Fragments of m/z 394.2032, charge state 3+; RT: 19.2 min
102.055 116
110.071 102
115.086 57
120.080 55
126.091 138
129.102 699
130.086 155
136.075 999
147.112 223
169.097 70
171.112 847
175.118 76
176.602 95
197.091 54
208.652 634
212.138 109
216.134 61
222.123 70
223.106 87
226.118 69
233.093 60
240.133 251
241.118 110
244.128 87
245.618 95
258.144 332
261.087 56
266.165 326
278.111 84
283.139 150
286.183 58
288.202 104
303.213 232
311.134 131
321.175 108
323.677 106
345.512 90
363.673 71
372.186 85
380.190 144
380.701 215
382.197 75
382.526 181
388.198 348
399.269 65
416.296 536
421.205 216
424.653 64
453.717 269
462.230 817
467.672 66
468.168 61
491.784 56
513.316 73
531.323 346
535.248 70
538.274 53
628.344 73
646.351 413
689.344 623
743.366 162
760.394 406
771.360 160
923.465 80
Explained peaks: y1 at 147.112, y2 at 303.213, y3 at 416.296, y3++ at 208.652, y4 at 531.323, y4++ at 266.165, y5 at 646.351, y5++ at 323.677, y6 at 760.394, y6++ at 380.701, y7++ at 462.230, b2 at 258.144, b3 at 421.205, b4 at 535.248, y1-H2O at 129.102, y1-NH3 at 130.086, y2-NH3 at 286.183, y3-NH3 at 399.269, y4-H2O at 513.316, y5-H2O at 628.344, y6-NH3 at 743.366, y6-NH3++ at 372.186, y7-NH3++ at 453.717, b2-H2O at 240.133, b2-NH3 at 241.118, a1 at 102.055, precursor-H2O+++ at 388.198, int(YN) at 278.111, immonium Y at 136.075
Best match: [+42.0106]-SKYNDDIRK, confident
PTMs: acetylation on the N-terminus
Calculated monoisotopic mass: 1179.5884 Da
Intensity explained: 66%
Bond coverage: 7 of 8
Observed mass: 1179.588 Da

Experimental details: The biological source of the sample is Homo sapiens. The peptides come from proteins digested with trypsin. Fragmentation method: HCD.